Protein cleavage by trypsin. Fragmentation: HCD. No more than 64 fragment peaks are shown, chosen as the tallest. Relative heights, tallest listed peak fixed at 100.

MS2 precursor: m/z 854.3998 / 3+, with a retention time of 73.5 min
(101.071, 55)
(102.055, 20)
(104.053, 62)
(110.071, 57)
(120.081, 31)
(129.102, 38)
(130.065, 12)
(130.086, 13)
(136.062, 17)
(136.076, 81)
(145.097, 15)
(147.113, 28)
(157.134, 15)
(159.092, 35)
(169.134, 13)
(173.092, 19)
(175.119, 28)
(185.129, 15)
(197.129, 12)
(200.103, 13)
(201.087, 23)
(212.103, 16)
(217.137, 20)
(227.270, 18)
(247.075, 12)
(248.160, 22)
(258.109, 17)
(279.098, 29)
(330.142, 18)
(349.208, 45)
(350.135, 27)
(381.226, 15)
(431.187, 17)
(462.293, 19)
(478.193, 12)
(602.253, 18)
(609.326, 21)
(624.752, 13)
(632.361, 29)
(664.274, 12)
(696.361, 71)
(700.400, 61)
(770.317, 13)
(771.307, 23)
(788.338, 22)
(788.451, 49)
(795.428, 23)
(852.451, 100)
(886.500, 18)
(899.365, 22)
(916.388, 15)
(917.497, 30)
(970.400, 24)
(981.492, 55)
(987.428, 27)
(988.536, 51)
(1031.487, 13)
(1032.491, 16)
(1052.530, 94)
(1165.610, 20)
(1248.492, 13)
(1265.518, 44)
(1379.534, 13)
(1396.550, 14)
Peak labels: y1+ +K (147.113), y2+ +T (248.160), y3+ +T (349.208), y4+ +I (462.293), y5+ +M[+15.9949] (609.326), y6+ +S (696.361), y7+ +V (795.428), y8+ +G (852.451), y9+ +E (981.492), y10+ +A (1052.530), y11+ +I (1165.610), b3+ +NSQ (330.142), b4+ +T (431.187), b6+ +GN (602.253), b7+ +W (788.338), b8+ +Q (916.388), b9+ +A (987.428), b11+ +YD (1265.518), b12+ +M (1396.550), y1-H2O+ (129.102), y1-NH3+ (130.086), y6-CH4SO+ (632.361), y8-CH4SO+ (788.451), y9-CH4SO+ (917.497), y10-CH4SO+ (988.536), b7-H2O+ (770.317), b7-NH3+ (771.307), b8-NH3+ (899.365), b9-NH3+ (970.400), b11-NH3+ (1248.492), b12-NH3+ (1379.534), internal IA-CO (157.134), internal AE-CO (173.092), internal IA (185.129), internal QA (200.103), internal AE (201.087), internal DM (247.075), internal AEG (258.109), internal YD (279.098), internal AYD (350.135), internal QAYD (478.193), Imm-Q (101.071), Imm-E (102.055), Imm-M (104.053), Imm-Y (136.076), Imm-W (159.092)
Best hit: NSQTGNWQAYDMIAEGVSM[+15.9949]ITTK
Confidence: probable
PTMs: oxidation on M19
Error: +7.9 ppm
Matched intensity: 79%
Bond coverage: 18 of 22
Residues the ladder does not order: N1-Q3, G5-N6, Y10-D11